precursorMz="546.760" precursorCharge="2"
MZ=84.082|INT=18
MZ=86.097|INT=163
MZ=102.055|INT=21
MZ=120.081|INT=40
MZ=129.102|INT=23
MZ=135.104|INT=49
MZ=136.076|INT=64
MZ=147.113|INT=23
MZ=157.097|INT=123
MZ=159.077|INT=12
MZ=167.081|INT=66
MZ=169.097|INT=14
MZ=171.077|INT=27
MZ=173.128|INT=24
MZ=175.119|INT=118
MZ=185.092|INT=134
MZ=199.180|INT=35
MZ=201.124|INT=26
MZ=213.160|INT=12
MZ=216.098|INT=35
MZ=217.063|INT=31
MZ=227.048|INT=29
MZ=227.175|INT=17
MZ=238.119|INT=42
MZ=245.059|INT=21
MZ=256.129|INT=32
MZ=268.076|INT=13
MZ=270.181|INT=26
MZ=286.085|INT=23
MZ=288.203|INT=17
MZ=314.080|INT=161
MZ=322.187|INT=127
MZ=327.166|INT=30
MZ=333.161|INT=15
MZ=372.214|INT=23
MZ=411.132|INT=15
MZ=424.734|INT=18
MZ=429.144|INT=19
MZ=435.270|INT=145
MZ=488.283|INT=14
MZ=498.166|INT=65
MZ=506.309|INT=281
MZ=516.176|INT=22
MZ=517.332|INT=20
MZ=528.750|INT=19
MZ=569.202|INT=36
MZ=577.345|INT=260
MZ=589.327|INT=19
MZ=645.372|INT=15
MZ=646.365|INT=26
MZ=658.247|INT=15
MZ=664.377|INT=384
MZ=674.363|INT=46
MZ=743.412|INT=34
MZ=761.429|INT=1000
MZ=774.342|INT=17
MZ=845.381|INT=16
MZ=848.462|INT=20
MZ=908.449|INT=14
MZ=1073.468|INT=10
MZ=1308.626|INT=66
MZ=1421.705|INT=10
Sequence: unknown
Precursor neutral mass: 1091.505 Da

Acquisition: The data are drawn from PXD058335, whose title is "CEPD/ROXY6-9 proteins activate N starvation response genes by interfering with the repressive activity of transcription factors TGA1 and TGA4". The sample originates from Arabidopsis thaliana. The sample: strain: Col-0; material: root; treatment: biotin 150 µM, 1 h; extract: streptavidin pull-down of biotinylated proteins. Cleaved with trypsin. The experiment used Q Exactive HF as its mass spectrometer. Fragment peaks have been charge-reduced to 1+ wherever their charge could be determined.